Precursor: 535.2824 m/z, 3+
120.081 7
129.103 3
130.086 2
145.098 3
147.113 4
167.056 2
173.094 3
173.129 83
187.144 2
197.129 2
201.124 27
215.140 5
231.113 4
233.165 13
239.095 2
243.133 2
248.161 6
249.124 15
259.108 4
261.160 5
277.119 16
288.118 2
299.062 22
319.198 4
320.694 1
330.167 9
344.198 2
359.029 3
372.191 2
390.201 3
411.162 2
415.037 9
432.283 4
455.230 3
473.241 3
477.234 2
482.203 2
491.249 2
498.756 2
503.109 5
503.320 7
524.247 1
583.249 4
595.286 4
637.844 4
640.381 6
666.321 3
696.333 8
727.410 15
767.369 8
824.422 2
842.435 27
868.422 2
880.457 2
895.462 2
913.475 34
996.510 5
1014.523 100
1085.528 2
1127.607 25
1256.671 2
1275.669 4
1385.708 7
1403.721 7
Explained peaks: 147.113: y1 +K, 248.161: y2 +T, 319.198: y3 +A, 432.283: y4 +L, 503.320: y5 +A, 640.381: y6 +H, 320.694: y6++, 727.410: y7 +S, 842.435: y8 +D, 913.475: y9 +A, 1014.523: y10 +T, 1127.607: y11 +I, 637.844: y12++ +F, 1403.721: y13 +E, 201.124: b2 +SL, 330.167: b3 +E, 477.234: b4 +F, 129.103: y1-H2O, 130.086: y1-NH3, 824.422: y8-H2O, 895.462: y9-H2O, 996.510: y10-H2O, 498.756: y10-H2O++, 1256.671: y12-H2O, 1385.708: y13-H2O, 173.129: a2, 145.098: internal-TA-CO, 173.094: internal-TA, 187.144: internal-IT-CO, 197.129: internal-IT-H2O, 215.140: internal-IT, 233.165: internal-FI-CO, 243.133: internal-LE, 249.124: internal-EF-CO, 259.108: internal-EF-H2O, 261.160: internal-FI, 277.119: internal-EF, 288.118: internal-TAD, 372.191: internal-LEF-H2O, 390.201: internal-LEF, 411.162: internal-ADSH, 491.249: internal-EFIT, 120.081: F immonium
First choice: SLEFITADSHALATK - 99%
Modifications: none | Molecular formula: C71H114N18O24 | Monoisotopic mass: 1602.8253 Da | Mass error: +0.0 ppm | Cleavages seen: 13 of 14 | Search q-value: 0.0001 | Organism: Trichoplusia ni | Observed mass: 1602.825 Da

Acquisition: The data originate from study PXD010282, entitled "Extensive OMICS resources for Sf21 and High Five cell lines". Species listed for the study: Spodoptera frugiperda and Trichoplusia ni. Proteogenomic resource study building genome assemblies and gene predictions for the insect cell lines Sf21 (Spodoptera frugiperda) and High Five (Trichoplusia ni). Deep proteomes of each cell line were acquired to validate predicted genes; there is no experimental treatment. Experimental condition: strain: High Five; material: cells; extract: tryptic peptides, high pH reversed-phase prefractionated; method: MaxQuant Andromeda peak list, HCD FTMS. Protein digestion was performed with trypsin. Fragment m/z values are singly charged equivalents where a charge could be assigned, and as recorded otherwise.